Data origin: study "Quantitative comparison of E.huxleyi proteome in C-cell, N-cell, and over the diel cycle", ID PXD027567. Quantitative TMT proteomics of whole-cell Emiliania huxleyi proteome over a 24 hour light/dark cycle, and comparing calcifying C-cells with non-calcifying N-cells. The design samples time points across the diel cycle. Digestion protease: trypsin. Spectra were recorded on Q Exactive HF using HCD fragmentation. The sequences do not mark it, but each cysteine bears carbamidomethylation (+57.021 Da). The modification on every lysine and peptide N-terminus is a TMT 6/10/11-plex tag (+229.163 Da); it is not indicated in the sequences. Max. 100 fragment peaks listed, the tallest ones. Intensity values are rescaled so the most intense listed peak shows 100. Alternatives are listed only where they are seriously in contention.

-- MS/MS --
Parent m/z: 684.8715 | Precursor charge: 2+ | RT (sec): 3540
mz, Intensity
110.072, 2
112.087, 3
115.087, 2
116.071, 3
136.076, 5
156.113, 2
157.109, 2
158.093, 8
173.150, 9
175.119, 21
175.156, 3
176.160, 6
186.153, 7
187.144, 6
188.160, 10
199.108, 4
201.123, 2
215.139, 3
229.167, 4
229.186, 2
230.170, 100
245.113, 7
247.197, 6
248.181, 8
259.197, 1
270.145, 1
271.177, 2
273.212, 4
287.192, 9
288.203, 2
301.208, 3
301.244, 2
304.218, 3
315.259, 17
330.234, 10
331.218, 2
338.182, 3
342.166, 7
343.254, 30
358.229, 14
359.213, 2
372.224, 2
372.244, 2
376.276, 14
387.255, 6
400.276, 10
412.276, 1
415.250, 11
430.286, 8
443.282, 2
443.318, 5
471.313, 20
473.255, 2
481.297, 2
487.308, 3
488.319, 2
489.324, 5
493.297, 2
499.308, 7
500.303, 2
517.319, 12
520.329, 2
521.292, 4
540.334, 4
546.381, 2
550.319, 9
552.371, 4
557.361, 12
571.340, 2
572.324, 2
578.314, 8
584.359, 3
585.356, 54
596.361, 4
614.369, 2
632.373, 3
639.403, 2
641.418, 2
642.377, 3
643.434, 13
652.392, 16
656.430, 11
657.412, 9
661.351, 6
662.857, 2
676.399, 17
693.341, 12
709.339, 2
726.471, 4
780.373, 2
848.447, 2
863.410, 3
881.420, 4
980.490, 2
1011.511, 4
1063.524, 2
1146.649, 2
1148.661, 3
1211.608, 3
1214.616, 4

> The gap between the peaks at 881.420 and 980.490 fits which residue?
Gap 99.070: valine (V), residue mass 99.068.

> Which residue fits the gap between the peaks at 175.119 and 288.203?
Between the peaks lies a gap of 113.084, matching leucine or isoleucine (L/I), for which the residue mass is 113.084.

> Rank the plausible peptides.
QYGDSTVTLR (confidence 0.99)

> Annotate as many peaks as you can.
175.119 [y1], 288.203 [y2], 488.319 [y4], 676.399 [y6], 848.447 [y8], 1011.511 [y9], 358.229 [b1], 521.292 [b2], 578.314 [b3], 693.341 [b4], 780.373 [b5], 881.420 [b6], 980.490 [b7], 157.109 [y1-H2O], 158.093 [y1-NH3], 271.177 [y2-NH3], 372.224 [y3-NH3], 863.410 [b6-H2O], 1063.524 [b8-H2O], 330.234 [a1], 493.297 [a2], 550.319 [a3], 112.087 [immonium R-NH3], 136.076 [immonium Y], 230.170 [cleaved tag]

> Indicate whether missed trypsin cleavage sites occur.
No site was missed.

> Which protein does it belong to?
inorganic diphosphatase (EMIHUDRAFT_415968, R1E732), residues 32 to 41 (not unique: other genes encoding it, 1).

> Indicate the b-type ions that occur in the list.
b1, b2, b3, b4, b5, b6 and b7.